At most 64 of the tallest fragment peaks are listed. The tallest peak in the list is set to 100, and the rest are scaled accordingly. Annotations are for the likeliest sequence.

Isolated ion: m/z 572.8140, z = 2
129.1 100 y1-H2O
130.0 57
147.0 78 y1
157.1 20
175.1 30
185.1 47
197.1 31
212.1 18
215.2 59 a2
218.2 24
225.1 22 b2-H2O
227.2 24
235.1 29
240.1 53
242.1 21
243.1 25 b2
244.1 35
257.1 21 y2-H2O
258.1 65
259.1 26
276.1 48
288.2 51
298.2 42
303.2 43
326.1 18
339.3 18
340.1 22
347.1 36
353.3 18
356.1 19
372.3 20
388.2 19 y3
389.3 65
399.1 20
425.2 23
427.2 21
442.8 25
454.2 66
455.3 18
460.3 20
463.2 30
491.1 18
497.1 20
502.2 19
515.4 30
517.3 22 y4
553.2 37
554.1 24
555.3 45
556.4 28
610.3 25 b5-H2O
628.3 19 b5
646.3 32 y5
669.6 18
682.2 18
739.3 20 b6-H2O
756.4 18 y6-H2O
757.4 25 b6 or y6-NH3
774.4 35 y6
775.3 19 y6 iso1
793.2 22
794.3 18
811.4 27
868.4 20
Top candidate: ELQKEEIQK
Match confidence: 0.80
Other possibilities: EIQKEK(+42.01)AEK 0.10
Neutral mass: 1143.613 Da

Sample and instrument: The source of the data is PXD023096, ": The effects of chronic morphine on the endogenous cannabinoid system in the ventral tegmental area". Species of origin: Rattus norvegicus. Experimental condition: strain: Sprague Dawley; material: ventral tegmental area tissue; extract: RIPA lysate, SDS-PAGE in-gel trypsin digest. Which instrument? Orbitrap Fusion Lumos. Fragment masses are of low resolution, good to about 0.5 m/z.